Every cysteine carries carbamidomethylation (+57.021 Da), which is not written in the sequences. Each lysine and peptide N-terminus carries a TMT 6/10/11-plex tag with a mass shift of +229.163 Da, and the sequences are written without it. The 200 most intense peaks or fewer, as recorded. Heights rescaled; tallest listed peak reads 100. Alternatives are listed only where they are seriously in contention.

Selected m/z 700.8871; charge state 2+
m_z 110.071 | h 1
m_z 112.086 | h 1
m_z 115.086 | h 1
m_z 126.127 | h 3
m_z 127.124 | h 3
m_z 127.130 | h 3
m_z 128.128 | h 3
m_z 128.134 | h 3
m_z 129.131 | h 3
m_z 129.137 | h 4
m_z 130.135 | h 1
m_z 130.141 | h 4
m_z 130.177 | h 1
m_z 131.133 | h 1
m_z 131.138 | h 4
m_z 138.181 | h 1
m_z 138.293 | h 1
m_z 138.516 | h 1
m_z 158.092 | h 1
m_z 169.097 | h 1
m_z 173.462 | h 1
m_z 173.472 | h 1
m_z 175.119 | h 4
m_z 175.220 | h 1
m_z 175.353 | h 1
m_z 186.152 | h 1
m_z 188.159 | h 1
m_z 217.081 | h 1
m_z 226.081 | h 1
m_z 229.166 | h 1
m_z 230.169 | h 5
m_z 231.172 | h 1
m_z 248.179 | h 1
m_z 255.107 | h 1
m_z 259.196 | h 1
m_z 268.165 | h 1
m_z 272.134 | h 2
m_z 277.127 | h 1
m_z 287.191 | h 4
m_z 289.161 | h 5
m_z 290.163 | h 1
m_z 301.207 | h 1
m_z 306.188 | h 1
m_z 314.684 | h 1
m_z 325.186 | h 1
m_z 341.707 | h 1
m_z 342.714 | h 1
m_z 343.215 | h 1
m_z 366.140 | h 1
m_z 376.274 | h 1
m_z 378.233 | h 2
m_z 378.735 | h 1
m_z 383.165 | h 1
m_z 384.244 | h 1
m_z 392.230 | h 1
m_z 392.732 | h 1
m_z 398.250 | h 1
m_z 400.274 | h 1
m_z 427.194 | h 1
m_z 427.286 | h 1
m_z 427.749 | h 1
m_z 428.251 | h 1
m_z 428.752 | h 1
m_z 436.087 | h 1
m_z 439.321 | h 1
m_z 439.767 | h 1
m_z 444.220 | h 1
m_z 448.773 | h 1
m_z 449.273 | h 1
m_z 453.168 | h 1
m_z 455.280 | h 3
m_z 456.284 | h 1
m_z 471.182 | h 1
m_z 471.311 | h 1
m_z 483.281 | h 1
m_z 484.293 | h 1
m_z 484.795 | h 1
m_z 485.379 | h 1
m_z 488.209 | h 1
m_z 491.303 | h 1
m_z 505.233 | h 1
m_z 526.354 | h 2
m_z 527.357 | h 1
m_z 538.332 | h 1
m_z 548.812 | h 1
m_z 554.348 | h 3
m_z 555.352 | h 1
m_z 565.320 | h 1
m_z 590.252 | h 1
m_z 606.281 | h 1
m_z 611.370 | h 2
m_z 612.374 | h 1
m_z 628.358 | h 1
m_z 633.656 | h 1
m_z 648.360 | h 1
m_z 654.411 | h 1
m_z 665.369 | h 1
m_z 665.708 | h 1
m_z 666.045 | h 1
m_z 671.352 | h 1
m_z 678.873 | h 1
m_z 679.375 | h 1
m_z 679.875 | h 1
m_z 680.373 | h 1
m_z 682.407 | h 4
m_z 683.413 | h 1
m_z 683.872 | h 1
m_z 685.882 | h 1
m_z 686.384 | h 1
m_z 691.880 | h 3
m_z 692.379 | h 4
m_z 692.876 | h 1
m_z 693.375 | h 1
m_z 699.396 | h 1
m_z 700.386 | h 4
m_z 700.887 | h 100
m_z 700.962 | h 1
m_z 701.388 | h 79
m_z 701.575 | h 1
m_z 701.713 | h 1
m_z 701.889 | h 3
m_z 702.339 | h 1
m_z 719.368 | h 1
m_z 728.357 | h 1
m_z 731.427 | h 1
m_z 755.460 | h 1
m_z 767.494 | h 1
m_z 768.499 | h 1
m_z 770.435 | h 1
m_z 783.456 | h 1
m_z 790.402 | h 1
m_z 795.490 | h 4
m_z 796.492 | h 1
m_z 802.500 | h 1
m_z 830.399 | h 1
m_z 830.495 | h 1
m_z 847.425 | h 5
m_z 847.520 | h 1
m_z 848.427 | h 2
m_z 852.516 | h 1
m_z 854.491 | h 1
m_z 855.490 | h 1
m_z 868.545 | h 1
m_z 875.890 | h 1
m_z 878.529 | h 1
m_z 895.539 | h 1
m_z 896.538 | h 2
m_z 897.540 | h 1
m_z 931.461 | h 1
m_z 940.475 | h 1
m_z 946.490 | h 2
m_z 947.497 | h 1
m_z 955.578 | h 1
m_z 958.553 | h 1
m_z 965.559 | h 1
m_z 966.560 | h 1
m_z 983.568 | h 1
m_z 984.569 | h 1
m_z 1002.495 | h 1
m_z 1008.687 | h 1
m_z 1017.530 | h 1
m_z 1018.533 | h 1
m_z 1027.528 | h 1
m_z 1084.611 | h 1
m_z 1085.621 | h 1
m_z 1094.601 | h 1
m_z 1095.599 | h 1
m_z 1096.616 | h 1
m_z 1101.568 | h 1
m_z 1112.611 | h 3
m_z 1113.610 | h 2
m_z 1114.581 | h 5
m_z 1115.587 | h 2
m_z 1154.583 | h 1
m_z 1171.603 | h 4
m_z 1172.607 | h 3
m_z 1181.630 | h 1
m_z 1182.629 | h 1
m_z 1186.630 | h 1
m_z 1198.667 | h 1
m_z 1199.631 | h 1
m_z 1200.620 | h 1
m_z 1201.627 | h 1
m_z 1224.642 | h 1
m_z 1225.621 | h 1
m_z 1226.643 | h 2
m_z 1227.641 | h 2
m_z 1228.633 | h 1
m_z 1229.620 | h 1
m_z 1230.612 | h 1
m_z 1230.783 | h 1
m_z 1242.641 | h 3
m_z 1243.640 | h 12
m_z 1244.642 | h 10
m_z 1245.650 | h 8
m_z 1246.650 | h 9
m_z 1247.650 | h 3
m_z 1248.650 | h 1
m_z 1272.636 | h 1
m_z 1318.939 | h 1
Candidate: GPAVGALTSENR 99%
Modified residues: only the fixed ones
Precursor error: -1.8 ppm
Matched intensity: 73%
Bond coverage: 11 of 11
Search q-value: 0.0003
Protein match: Carnitine O-acetyltransferase, mitochondrial (CTHT_0034140, G0S646)
Position in protein: 238-249
Neutral mass: 1399.760 Da
Ion assignments:
- imm. R-NH3, 112.086
- reporter ion, 126.127
- reporter ion, 127.124
- reporter ion, 127.130
- reporter ion, 128.128
- reporter ion, 128.134
- reporter ion, 129.131
- reporter ion, 129.137
- reporter ion, 130.135
- reporter ion, 130.141
- reporter ion, 131.133
- reporter ion, 131.138
- y1-NH3, 158.092
- int PA, 169.097
- y1, 175.119
- int SE, 217.081
- whole tag, 230.169
- whole tag M+1, 231.172
- a1, 259.196
- int PAV, 268.165
- y2-NH3, 272.134
- b1, 287.191
- y2, 289.161
- y2 M+1, 290.163
- int PAVG, 325.186
- b2, 384.244
- a3, 427.286
- b3, 455.280
- b3 M+1, 456.284
- y4-NH3, 488.209
- y4, 505.233
- a4, 526.354
- a4 M+1, 527.357
- b4, 554.348
- b4 M+1, 555.352
- y5, 606.281
- b5, 611.370
- b5 M+1, 612.374
- a6, 654.411
- b6, 682.407
- b6 M+1, 683.413
- prec-H2O++, 691.880
- prec-NH3++, 692.379
- prec-NH3++ M+1, 692.876
- prec-NH3++ M+2, 693.375
- prec++, 700.887
- prec++ M+1, 701.388
- prec++ M+2, 701.889
- y6, 719.368
- a7, 767.494
- a7 M+1, 768.499
- y7, 790.402
- b7, 795.490
- b7 M+1, 796.492
- y8-NH3, 830.399
- y8, 847.425
- y8 M+1, 848.427
- a8, 868.545
- b8-H2O, 878.529
- b8, 896.538
- b8 M+1, 897.540
- y9, 946.490
- y9 M+1, 947.497
- a9, 955.578
- b9-H2O, 965.559
- b9-H2O M+1, 966.560
- b9, 983.568
- b9 M+1, 984.569
- y10, 1017.530
- y10 M+1, 1018.533
- a10, 1084.611
- a10 M+1, 1085.621
- b10-H2O, 1094.601
- b10-H2O M+1, 1095.599
- b10, 1112.611
- b10 M+1, 1113.610
- y11, 1114.581
- y11 M+1, 1115.587
Probable second peptide in the scan: AVAPYVQPGDR, charge 2, m/z 701.39; its peaks: b2 400.274, y4 444.220, b3 471.311, b5 731.427, b6 830.495, y8 931.461, b7 958.553, y9 1002.495, y10 1101.568

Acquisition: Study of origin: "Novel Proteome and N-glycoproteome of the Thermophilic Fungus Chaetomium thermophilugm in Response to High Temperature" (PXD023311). Sample from Thermochaetoides thermophila. Experimental condition: strain: CGMCC 3.17990; material: mycelium; medium: CCM medium; time: 3 days growth; temperature: 30, 50 and 55 °C mixed in one TMT set; fraction: 4. The digestion used trypsin. The measurements used Q Exactive Plus as the mass spectrometer and HCD for fragmentation.